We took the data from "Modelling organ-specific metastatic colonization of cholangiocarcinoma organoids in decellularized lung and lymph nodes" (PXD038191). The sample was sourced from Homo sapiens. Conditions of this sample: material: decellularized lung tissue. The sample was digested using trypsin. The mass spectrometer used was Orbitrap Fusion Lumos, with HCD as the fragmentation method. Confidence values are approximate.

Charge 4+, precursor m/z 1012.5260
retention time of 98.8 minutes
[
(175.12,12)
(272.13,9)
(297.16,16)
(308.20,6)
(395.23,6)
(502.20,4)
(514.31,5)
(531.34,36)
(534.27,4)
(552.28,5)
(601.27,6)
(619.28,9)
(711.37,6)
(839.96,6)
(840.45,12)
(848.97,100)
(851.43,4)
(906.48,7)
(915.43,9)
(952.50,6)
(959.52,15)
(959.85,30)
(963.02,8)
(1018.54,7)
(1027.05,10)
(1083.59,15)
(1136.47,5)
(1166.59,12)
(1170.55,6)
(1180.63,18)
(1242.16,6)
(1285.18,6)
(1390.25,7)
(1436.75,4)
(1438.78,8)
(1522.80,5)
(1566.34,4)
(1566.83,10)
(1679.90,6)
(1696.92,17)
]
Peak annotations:
* 175.12 = y1
* 272.13 = b3
* 297.16 = internal PAQ
* 308.20 = internal PPL
* 395.23 = internal PPLS
* 514.31 = y4-NH3
* 531.34 = y4
* 552.28 = internal PAQPGT
* 601.27 = b6-H2O
* 619.28 = b6
* 839.96 = y14-H2O++
* 840.45 = y14-NH3++
* 848.97 = y14++
* 851.43 = b9-CH4SO
* 906.48 = y15++
* 915.43 = b9
* 959.52 = y25+++
* 959.85 = y25+++ isotope
* 963.02 = y16++
* 1018.54 = y17-NH3++
* 1027.05 = y17++
* 1083.59 = y18++
* 1170.55 = b12
* 1285.18 = y22++
* 1390.25 = y24++
* 1438.78 = y25++
* 1566.34 = y28++
* 1566.83 = y28++ isotope
* 1679.90 = y14-NH3
* 1696.92 = y14
Likeliest peptide: GVN(deam)VTM(ox)PAQPGTPPLSSTQLQIDPSLHEFQLVDLSRR selected as M+1
Probability: 90%
Modified residues: deamidation on N3 and oxidation on M6
Molecular formula: C176H285N49O58S
Intensity explained: 85%
Taxon: Homo sapiens